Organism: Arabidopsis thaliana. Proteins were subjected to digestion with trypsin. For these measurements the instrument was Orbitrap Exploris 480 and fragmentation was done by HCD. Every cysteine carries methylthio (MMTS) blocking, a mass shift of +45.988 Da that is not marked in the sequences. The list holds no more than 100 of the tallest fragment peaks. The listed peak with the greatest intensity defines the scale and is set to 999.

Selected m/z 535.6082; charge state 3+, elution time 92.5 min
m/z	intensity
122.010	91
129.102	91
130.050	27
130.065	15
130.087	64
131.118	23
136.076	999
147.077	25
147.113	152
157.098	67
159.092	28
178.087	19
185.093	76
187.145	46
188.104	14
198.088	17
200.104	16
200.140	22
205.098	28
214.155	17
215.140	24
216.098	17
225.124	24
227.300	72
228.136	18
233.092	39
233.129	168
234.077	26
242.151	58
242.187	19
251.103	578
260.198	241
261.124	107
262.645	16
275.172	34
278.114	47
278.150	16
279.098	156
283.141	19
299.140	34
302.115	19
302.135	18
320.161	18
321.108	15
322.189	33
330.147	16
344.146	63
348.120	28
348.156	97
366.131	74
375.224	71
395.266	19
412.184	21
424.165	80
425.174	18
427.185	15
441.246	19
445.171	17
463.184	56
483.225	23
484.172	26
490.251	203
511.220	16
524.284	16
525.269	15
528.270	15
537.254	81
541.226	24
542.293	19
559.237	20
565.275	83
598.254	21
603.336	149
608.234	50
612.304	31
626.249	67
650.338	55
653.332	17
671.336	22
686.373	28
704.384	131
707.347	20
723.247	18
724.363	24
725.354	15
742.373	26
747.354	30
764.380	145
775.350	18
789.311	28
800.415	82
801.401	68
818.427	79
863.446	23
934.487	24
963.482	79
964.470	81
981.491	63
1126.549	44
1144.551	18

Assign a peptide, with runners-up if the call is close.
LQAQTEAVNLLCGAK
Reliability: 99%

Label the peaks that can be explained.
| m/z | ion |
|---|---|
| 147.113 | y1 |
| 764.380 | y7 |
| 129.102 | y1-H2O |
| 537.254 | y5 |
| 424.165 | y4 |
| 130.087 | y1-NH3 |
| 242.151 | b2 |
| 650.338 | y6 |
| 275.172 | y3 |
| 747.354 | y7-NH3 |
| 742.373 | b7 |
| 934.487 | y9 |
| 225.124 | b2-NH3 |
| 724.363 | b7-H2O |
| 863.446 | y8 |
| 200.140 | y2-H2O |
| 671.336 | b6 |
| 542.293 | b5 |
| 441.246 | b4 |
| 653.332 | b6-H2O |
| 214.155 | a2 |
| 524.284 | b5-H2O |
| 725.354 | b7-NH3 |
| 525.269 | b5-NH3 |

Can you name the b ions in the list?
b2, b4, b5, b6 and b7.

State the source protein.
26S proteasome non-ATPase regulatory subunit 4 homolog (RPN10, P55034), residues 26 to 40 (not unique: other genes encoding it, 1).